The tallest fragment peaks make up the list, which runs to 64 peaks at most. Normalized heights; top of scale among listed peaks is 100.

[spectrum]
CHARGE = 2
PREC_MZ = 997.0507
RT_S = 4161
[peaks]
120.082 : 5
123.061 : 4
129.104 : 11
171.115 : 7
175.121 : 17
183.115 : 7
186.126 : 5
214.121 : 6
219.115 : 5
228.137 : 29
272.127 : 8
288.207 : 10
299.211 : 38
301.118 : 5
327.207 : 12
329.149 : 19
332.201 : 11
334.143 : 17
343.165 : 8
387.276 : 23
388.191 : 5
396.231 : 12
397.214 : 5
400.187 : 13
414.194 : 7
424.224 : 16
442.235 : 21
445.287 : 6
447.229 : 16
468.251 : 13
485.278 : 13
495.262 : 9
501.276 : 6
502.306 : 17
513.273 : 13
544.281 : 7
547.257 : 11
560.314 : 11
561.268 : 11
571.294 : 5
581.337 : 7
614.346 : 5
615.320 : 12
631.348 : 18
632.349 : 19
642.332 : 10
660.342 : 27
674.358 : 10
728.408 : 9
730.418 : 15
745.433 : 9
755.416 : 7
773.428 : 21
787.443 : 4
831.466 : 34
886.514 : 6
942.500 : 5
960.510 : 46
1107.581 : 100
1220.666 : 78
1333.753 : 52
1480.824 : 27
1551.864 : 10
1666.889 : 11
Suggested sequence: LGGVDAFLLFETVEDVLR [0.99]
PTMs: none | Monoisotopic mass: 1992.0568 Da | Bonds covered: 16 of 17 | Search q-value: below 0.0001 | Residues whose order the peaks leave open: L1-G2
Marked peaks: 120.08 is imm. F, 171.12 is b2, 175.12 is y1, 214.12 is internal GGV, 219.12 is internal AF, 228.14 is b3, 272.13 is internal GVD, 288.21 is y2, 299.21 is a4, 327.21 is b4, 329.15 is internal GGVD, 332.20 is internal AFL, 334.14 is internal DAF, 343.17 is internal GVDA, 387.28 is y3, 424.22 is b5-H2O, 442.24 is b5, 445.29 is internal AFLL, 447.23 is internal DAFL, 485.28 is y4-NH3, 495.26 is b6-H2O, 502.31 is y4, 513.27 is b6, 631.35 is y5, 632.35 is a7, 642.33 is b7-H2O, 660.34 is b7, 730.42 is y6, 745.43 is a8, 755.42 is b8-H2O, 773.43 is b8, 831.47 is y7, 886.51 is b9, 942.50 is y8-H2O, 960.51 is y8, 1107.58 is y9, 1220.67 is y10, 1333.75 is y11, 1480.82 is y12, 1551.86 is y13, 1666.89 is y14

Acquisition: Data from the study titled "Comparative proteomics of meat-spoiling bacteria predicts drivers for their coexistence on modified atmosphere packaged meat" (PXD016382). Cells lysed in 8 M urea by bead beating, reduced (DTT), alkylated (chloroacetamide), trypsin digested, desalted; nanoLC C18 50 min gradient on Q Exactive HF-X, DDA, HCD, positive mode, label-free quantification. Recorded for this sample: material: bacterial cells; medium: meat simulation medium; time: exponential growth phase. Proteolysis was carried out with trypsin. These are HCD spectra acquired on Q Exactive HF-X.